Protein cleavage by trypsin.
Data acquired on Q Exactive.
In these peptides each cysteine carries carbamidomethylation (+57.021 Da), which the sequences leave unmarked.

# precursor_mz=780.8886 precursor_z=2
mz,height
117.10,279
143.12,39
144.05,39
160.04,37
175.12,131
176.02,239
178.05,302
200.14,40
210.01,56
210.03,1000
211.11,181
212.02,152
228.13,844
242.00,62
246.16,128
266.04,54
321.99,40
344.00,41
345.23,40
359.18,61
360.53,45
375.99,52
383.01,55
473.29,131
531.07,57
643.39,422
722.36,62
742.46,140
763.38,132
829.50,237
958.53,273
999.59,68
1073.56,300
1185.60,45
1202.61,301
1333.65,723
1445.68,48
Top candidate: VQMEDESVGLQVAR - 0.99
PTMs: none
Precursor error: +0.8 ppm
Bonds covered: 11 of 13
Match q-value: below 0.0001
Observed mass: 1559.763 Da
Residues whose order the peaks leave open: V1-Q2, G9-L10
Fragment annotation: y1 at 175.12, y2 at 246.16, y3 at 345.23, y4 at 473.29, y6 at 643.39, y7 at 742.46, y8 at 829.50, y9 at 958.53, y10 at 1073.56, y11 at 1202.61, y12 at 1333.65, b2 at 228.13, b3 at 359.18, y13-H2O++ at 722.36, b2-NH3 at 211.11, a2 at 200.14